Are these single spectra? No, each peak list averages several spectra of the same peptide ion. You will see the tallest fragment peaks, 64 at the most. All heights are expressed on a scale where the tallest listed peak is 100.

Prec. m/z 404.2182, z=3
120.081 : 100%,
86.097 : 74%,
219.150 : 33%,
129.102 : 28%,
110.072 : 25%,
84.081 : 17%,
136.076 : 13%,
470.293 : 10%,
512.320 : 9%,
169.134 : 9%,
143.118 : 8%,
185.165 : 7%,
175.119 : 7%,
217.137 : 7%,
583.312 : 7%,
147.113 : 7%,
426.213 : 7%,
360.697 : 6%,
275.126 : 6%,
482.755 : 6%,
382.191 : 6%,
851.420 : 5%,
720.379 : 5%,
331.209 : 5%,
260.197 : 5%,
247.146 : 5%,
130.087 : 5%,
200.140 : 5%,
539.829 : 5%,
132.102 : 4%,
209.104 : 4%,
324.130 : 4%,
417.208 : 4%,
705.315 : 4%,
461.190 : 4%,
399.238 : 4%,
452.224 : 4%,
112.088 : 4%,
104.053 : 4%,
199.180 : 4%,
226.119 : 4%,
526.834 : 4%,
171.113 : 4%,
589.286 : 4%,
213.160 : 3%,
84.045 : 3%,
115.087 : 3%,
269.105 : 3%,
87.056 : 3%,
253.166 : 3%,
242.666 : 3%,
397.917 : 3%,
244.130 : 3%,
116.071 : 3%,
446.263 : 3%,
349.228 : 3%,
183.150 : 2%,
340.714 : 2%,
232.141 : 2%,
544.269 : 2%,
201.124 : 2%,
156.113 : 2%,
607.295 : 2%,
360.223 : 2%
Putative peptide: FVLMHHADKI
Confidence in the match: 0.99
Modifications: none
Formula: C56H87N15O13S
Theoretical neutral mass: 1209.6328 Da
Explained intensity: 64%
Taxon: Escherichia coli
Matched peaks: 84.081: imm. K-NH3 | 86.097: imm. L/I | 104.053: imm. M | 110.072: imm. H | 120.081: imm. F | 132.102: y1 | 185.165: internal VL-CO | 209.104: internal HA | 213.160: internal VL | 219.150: a2 | 244.130: internal DK | 247.146: b2 | 260.197: y2 | 269.105: internal MH | 275.126: internal HH | 324.130: internal HAD | 360.697: y6++ | 382.191: internal LMH | 417.208: y7-H2O++ | 426.213: y7++ | 446.263: y4 | 452.224: internal HADK | 461.190: internal HHAD | 482.755: y8++ | 720.379: y6 | 851.420: y7

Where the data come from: Organism of origin: Escherichia coli. The data were collected using HCD fragmentation.